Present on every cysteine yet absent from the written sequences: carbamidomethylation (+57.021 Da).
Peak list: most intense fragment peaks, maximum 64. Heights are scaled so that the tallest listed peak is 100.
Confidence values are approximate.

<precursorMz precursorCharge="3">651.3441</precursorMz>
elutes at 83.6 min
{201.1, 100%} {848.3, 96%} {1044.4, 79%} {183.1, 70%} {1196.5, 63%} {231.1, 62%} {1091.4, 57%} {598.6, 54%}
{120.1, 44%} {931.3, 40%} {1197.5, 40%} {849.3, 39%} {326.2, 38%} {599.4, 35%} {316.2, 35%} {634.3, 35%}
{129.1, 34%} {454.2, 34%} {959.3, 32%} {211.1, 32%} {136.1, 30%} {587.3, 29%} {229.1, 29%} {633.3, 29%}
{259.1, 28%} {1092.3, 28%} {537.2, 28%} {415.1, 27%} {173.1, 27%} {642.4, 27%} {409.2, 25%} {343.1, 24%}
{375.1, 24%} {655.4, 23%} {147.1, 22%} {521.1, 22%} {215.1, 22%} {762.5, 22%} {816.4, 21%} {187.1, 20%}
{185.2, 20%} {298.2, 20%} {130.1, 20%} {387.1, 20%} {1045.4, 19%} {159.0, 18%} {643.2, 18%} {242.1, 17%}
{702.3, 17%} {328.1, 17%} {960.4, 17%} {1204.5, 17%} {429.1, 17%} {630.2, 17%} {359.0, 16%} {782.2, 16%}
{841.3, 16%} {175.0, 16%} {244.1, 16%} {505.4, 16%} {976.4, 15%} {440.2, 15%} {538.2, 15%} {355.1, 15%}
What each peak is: a2 201.1, y10 1196.5, y10++ 598.6, imm(F) 120.1, y10 iso1 1197.5, b3 316.2, y1-H2O 129.1, b2-H2O 211.1, imm(Y) 136.1, b2 229.1, y11++ 655.4, y1 147.1, y13++ 762.5, b15-H2O++ 816.4, b3-H2O 298.2, b4 429.1, y6 782.2
Likeliest peptide: DISIDVLPAFVNSDYRK (good)
Formula: C88H138N22O28; Monoisotopic mass: 1951.0051 Da; Error: +2.8 ppm; Matched intensity: 31%; Residues the ladder does not order: D1-I2, D5-V6, P8-V11, N12-R16

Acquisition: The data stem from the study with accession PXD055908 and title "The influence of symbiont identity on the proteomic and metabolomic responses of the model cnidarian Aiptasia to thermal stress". Sample: Exaiptasia diaphana. Sample details: material: host tissue fraction (symbionts removed). Enzyme: trypsin. Instrument and fragmentation method: Orbitrap Fusion Lumos, HCD. Low-resolution MS/MS; allow 0.5 m/z on fragment masses.